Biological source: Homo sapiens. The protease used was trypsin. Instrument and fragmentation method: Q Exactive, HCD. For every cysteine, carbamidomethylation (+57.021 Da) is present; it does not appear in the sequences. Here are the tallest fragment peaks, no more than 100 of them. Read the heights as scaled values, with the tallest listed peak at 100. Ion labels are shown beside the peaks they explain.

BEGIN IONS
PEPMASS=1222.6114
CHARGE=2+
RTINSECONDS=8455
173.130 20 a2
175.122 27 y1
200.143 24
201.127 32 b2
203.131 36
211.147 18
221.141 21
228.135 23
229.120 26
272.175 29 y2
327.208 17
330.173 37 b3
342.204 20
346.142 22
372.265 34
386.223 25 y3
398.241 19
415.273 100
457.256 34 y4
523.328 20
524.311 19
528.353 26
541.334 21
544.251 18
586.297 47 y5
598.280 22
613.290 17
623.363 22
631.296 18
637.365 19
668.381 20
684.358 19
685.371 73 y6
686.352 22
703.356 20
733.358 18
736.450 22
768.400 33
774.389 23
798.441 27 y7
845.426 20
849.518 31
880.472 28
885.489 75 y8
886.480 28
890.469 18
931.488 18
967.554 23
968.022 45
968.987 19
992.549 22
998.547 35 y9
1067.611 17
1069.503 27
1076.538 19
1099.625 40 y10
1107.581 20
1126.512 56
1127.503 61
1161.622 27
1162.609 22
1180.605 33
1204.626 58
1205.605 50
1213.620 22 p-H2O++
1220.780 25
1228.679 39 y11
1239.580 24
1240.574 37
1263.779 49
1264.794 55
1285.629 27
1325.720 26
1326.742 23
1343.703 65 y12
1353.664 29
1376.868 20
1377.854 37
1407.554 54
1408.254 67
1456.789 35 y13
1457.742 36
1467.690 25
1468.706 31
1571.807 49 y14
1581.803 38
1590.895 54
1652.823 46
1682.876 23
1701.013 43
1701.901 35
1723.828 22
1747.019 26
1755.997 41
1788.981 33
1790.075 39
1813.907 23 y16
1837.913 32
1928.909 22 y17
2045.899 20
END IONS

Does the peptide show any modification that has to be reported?
No modifications to list.

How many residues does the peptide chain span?
A total of 21 residues.

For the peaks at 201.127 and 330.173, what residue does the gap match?
The gap is 129.046, which matches glutamate (E), residue mass 129.043.

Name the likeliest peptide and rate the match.
1. SIEWDLEDLDETISIVEANPR	0.99

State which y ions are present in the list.
y1, y2, y3, y4, y5, y6, y7, y8, y9, y10, y11, y12, y13, y14, y16 and y17.

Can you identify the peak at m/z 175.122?
Ion y1 is the peak at m/z 175.122: the last residue (R), charge 1+.

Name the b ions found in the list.
b2 and b3.

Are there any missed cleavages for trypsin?
Zero missed sites.